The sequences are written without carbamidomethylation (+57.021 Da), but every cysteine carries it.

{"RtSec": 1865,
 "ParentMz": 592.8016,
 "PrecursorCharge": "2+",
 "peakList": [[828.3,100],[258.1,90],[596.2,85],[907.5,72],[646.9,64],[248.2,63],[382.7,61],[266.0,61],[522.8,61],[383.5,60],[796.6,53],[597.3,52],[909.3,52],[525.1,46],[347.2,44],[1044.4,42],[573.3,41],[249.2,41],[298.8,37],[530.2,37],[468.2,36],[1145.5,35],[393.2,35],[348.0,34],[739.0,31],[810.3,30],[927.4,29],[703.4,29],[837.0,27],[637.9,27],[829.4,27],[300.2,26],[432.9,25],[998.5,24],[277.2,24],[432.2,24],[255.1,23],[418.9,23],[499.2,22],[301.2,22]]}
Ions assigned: y3+ (393.2); y7+ (828.3); y8+ (927.4); y9+ (998.5); b3+ (258.1); y7+ M+1 (829.4)
Putative peptide: GEAVGNTYFVK
Certainty: 90%
PTMs: none | Molecular formula: C54H81N13O17 | Calculated mass: 1183.5873 Da | Explained intensity: 18% | Cleavages seen: 4 of 10 | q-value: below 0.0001 | Protein: Alkanesulfonate monooxygenase (ssuD, P40402) | Position in protein: 362-372 | Species: Bacillus subtilis | Neutral mass: 1183.589 Da | Order not fixed by the main ion series: G1-E2, G5-Y8, F9-K11

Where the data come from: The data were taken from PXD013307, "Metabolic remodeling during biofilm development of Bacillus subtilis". Sample source (organism): Bacillus subtilis subsp. subtilis NCIB 3610 = ATCC 6051 = DSM 10. The digest was prepared with trypsin. Fragmentation technique: HCD. The fragment scans are low resolution (about ±0.5 m/z).